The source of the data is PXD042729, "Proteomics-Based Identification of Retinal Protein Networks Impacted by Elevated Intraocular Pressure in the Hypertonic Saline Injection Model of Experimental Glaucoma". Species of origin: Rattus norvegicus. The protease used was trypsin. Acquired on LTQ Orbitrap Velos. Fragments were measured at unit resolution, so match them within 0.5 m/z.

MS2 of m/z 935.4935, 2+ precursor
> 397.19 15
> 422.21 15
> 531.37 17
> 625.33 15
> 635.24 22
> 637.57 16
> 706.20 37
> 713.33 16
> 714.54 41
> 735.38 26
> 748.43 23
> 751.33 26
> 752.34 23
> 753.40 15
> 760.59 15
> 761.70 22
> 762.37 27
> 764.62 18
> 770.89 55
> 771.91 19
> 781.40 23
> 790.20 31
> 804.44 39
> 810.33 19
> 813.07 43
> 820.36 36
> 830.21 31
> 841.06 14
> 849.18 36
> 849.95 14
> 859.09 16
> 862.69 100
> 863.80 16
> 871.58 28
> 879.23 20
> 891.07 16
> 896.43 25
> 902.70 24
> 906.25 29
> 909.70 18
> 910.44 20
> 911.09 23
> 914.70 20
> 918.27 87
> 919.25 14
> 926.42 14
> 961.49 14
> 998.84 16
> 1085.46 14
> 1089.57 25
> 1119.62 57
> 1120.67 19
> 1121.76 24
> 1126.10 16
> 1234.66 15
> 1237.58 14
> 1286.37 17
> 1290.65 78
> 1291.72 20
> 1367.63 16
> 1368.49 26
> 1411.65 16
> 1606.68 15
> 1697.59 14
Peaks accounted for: y6 at 781.40, y7 +Q at 909.70, y9 +PL at 1119.62, y11 +GN at 1290.65, y12++ +H at 714.54, y13++ +I at 770.89, y15++ +TD at 879.23, b7 at 751.33, b9 +PL at 961.49, b10 +Q at 1089.57, b12 +YD at 1367.63, b13++ +K at 748.43, b14++ +E at 813.07, b15++ +V at 862.69, b11-H2O at 1234.66, b14-H2O at 1606.68, prec-H2O++ at 926.42, y9 13C at 1120.67, y11 13C at 1291.72
Rank 1: LTDIHGNPLQYDKEVK
Confidence: 99%
PTMs: none
Chemical formula: C83H132N22O27
Calculated mass: 1868.9632 Da
Explained intensity: 38%
Backbone bonds with an ion: 11 of 15
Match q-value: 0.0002
Protein: 3'(2'),5'-bisphosphate nucleotidase 1 (Bpnt1, Q9Z1N4)
Neutral mass: 1868.972 Da